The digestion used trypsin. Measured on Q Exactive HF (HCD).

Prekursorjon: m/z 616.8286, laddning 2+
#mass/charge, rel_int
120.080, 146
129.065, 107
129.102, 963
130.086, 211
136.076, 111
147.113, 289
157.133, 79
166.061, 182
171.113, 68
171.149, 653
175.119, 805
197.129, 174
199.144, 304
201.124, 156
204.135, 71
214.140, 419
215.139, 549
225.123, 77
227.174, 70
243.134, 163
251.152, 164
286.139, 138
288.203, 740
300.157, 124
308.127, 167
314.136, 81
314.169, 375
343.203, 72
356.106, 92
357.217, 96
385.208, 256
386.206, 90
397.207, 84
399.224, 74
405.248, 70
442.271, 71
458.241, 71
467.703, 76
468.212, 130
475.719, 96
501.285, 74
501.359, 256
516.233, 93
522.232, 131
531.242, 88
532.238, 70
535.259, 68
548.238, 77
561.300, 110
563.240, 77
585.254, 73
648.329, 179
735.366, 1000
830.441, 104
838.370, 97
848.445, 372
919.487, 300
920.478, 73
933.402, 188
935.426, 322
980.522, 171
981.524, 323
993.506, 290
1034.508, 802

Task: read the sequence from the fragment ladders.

At charge 2+, a precursor m/z of 616.8286 gives a neutral mass of 1231.643 Da.

y-ion series, C-terminus onward, starting at 19.018 (water plus a proton):
y1 175.119: +156.101 = R
y ion 561.300: +386.181 = residues not identified by this step
y ion 648.329: +87.029 = S
y ion 735.366: +87.037 = S
y ion 848.445: +113.079 = L/I
y ion 919.487: +71.042 = A
y ion 1034.508: +115.021 = D
MH+ exceeds the last y ion by 198.14, corresponding to maybe V + V

Starting from a proton (1.007), the b series reads from the N-terminus:
b2 199.144: +198.137 = maybe V + V
b3 314.169: +115.025 = D
b4 385.208: +71.039 = A

That gives [198.137]DALSS[386.181]R; these steps do not settle the rest. Leu and Ile weigh the same, so both are written L.

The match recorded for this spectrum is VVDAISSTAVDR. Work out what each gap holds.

198.137 Da is VV, whose residues add up to 198.137.
386.181 Da is TAVD, whose residues add up to 386.180.
Whole peptide: calculated 1231.641 Da, measured 1231.643.

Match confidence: firm
Identified fragments:
m/z 735.37: y(7)
m/z 175.12: y(1)
m/z 1034.51: y(10)
m/z 171.15: a(2)
m/z 314.17: b(3)
m/z 848.45: y(8)
m/z 199.14: b(2)
m/z 919.49: y(9)
m/z 385.21: b(4)
m/z 648.33: y(6)
m/z 286.14: internal VDA
m/z 300.16: internal DAI
m/z 561.30: y(5)
m/z 830.44: y(8)-H2O
m/z 399.22: internal VDAI